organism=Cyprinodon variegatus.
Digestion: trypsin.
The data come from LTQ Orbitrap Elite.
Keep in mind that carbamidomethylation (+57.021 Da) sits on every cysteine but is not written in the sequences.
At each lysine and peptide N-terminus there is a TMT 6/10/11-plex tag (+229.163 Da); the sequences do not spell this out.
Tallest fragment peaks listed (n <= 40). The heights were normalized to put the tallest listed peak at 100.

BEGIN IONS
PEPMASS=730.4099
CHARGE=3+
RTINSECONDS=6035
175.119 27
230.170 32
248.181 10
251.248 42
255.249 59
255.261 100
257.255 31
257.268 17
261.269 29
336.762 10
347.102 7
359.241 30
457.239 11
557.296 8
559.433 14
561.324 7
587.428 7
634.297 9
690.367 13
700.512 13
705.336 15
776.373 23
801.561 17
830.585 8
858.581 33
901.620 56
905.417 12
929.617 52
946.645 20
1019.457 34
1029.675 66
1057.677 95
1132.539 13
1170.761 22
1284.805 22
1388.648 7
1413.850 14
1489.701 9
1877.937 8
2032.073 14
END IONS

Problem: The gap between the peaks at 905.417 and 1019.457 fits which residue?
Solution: The gap equals 114.040 and corresponds to asparagine (N), which has a residue mass of 114.043.

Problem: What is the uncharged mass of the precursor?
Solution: The value is 2188.208 Da, the product of (m/z − 1.00728) and 3.

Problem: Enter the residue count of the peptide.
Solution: 16 residues.

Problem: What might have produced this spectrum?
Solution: KLTGAQINEAACDLAR - 0.99

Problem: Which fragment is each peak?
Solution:
ion	m/z
b6	1057.677
a6	1029.675
a5	901.620
b5	929.617
y9	1019.457
b4	858.581
cleaved tag	230.170
y3	359.241
y1	175.119
y7	776.373
b7	1170.761
b8	1284.805
b3	801.561
y6	705.336
a1	559.433
b9	1413.850
y10	1132.539
b2	700.512
y8	905.417
y4-NH3	457.239
y5	634.297
y14	1489.701
a4	830.585
b1	587.428
int. ACD	347.102
y13	1388.648

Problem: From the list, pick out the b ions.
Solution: b1, b2, b3, b4, b5, b6, b7, b8 and b9.